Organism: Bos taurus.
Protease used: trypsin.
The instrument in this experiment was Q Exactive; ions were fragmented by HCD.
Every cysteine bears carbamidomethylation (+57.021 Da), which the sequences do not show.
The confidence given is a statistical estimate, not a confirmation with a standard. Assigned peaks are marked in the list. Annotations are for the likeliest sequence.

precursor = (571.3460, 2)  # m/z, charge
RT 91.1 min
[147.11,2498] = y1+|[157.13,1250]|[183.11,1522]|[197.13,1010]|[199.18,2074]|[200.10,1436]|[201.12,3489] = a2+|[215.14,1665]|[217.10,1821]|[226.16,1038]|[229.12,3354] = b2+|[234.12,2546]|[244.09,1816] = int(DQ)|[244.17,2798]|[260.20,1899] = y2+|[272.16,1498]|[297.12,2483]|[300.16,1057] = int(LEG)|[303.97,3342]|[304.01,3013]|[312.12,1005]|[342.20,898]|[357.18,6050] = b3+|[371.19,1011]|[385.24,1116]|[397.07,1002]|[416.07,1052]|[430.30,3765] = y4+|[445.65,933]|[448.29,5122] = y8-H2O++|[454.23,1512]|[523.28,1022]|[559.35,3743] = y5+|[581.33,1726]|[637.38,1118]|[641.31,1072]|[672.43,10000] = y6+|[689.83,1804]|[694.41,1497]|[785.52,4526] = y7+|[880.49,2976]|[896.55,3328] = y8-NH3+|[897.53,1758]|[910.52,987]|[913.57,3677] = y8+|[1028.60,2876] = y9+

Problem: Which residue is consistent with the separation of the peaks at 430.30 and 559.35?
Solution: Delta = 129.05; match: glutamate (E) (residue mass 129.04).

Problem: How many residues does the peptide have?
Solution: 10 residues.

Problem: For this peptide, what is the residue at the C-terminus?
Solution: Lysine, written K.

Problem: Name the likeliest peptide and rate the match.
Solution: LDQILEGILK
Match confidence: 99%

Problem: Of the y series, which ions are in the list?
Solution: y1, y2, y4, y5, y6, y7, y8 and y9.